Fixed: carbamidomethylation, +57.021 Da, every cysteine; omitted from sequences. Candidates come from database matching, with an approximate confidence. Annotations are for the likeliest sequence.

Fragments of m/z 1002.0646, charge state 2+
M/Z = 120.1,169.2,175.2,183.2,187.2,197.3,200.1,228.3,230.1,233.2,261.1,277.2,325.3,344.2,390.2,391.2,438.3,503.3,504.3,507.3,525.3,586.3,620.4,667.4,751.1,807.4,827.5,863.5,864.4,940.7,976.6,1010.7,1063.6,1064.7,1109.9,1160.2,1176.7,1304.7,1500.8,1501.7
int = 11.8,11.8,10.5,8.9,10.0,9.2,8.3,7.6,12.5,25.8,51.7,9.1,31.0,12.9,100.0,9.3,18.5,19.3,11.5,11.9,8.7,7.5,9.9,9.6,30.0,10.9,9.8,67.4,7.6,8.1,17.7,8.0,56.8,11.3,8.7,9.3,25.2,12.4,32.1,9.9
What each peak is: b3 = 390.2; y7 = 863.5; y9 = 1063.6; b2 = 261.1; y13 = 1500.8; y13++ = 751.1; a2 = 233.2; y10 = 1176.7; b4 = 503.3; y8 = 976.6; y11 = 1304.7; immonium F = 120.1; y4 = 504.3; y9 13C = 1064.7; y14++ = 807.4; y1 = 175.2; y13 13C = 1501.7; b7 = 827.5; y5 = 667.4; b3 13C = 391.2; b8 = 940.7; y7 13C = 864.4
First choice: LFELPVQISLPVYSLER, near certain, 99%
Modifications: none
Molecular formula: C95H151N21O26
Calculated monoisotopic mass: 2002.1139 Da
Bonds covered: 11 of 16
Measured neutral mass: 2002.115 Da

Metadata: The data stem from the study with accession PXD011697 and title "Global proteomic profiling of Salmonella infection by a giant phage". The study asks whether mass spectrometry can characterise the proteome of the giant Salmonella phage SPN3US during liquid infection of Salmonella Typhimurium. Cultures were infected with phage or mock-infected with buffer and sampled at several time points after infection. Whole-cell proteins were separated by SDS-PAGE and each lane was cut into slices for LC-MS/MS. Conditions of this sample: organism: Salmonella enterica serovar Typhimurium; material: cells; medium: M9CA medium with glucose. Digestion: trypsin. Instrument of acquisition: Orbitrap Fusion Lumos. Fragment masses are of low resolution, good to about 0.5 m/z.